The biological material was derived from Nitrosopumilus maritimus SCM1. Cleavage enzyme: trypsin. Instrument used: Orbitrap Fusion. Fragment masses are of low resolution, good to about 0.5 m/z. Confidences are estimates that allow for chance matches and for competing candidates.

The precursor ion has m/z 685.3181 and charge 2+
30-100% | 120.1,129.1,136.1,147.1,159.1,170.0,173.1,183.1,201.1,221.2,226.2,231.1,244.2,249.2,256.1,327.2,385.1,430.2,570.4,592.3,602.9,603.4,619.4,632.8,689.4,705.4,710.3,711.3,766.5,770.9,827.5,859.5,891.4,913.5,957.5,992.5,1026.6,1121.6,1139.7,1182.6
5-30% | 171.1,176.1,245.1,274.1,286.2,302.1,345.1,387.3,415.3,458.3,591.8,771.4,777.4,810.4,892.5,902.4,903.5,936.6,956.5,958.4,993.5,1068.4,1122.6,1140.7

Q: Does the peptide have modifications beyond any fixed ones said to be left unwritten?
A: None to report.

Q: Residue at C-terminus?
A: That is lysine (K).

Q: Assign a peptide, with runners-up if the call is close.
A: FTETWGSMWPK (near certain)

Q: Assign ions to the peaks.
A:
m/z 147.1: y1
m/z 244.2: y2
m/z 430.2: y3
m/z 705.4: y6
m/z 891.4: y7
m/z 992.5: y8
m/z 1121.6: y9
m/z 249.2: b2
m/z 226.2: y2-H2O
m/z 231.1: b2-H2O
m/z 221.2: a2
m/z 159.1: immonium W
m/z 892.5: y7 iso1
m/z 1122.6: y9 iso1